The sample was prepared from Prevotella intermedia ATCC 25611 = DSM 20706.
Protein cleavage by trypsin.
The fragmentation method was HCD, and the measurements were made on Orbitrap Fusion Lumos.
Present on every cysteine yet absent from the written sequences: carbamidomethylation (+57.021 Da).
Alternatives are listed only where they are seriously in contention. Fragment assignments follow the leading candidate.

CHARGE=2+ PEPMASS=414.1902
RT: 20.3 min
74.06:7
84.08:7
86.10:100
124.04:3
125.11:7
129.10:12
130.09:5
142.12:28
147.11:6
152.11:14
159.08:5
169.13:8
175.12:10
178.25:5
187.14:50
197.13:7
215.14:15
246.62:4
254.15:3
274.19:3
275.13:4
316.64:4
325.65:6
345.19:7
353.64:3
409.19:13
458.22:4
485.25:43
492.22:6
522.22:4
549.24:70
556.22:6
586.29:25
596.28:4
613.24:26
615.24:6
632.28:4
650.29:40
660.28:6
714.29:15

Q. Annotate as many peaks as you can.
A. 74.06 is immonium T, 86.10 is immonium L/I, 159.08 is TG internal, 175.12 is y1, 187.14 is a2, 197.13 is b2-H2O, 215.14 is b2, 254.15 is b3-H2O, 345.19 is y3-CH4SO, 409.19 is y3, 492.22 is y4-CH4SO, 549.24 is y5-CH4SO, 556.22 is y4, 613.24 is y5, 650.29 is y6-CH4SO, 714.29 is y6

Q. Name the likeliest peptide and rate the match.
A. LTGM[Oxidation]SM[Oxidation]R
Confidence: very strong